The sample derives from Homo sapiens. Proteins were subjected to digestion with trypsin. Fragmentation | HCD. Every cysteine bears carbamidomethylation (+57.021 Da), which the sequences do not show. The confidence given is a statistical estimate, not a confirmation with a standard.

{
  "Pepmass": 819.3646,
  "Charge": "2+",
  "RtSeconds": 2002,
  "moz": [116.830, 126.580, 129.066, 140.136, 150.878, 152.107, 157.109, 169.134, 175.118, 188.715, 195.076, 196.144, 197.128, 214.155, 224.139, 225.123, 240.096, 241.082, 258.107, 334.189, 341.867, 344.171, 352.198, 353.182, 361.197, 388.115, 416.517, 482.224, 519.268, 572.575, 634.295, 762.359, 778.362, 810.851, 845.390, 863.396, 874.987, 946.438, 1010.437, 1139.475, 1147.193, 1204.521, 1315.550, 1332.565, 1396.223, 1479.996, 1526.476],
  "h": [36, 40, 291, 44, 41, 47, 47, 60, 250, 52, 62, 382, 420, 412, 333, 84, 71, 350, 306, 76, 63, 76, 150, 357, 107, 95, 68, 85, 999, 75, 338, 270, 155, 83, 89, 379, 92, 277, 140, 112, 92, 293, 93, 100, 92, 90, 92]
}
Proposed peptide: QIQEEM[Oxidation]TQDGTWR
Estimated probability: 0.99
PTMs: oxidation on M6
Molecular formula: C67H104N20O26S
Precursor error: -0.3 ppm
Intensity explained: 64%
Bonds covered: 8 of 12
Source protein: Cell division cycle-associated protein 4 (CDCA4, Q9BXL8)
Protein positions: 68-80
Taxon: Homo sapiens
Precursor neutral mass: 1636.715 Da
Matched peaks:
m/z 175.12: y1
m/z 361.20: y2
m/z 519.27: y4
m/z 634.30: y5
m/z 762.36: y6
m/z 863.40: y7
m/z 1010.44: y8
m/z 1139.48: y9
m/z 157.11: y1-18
m/z 344.17: y2-17
m/z 845.39: y7-18
m/z 946.44: y8-64
m/z 1204.52: y10-64
m/z 224.14: b2-18
m/z 225.12: b2-17
m/z 352.20: b3-18
m/z 353.18: b3-17
m/z 482.22: b4-17
m/z 214.16: a2
m/z 810.85: p-17^2+
m/z 240.10: int. QE-18
m/z 258.11: int. QE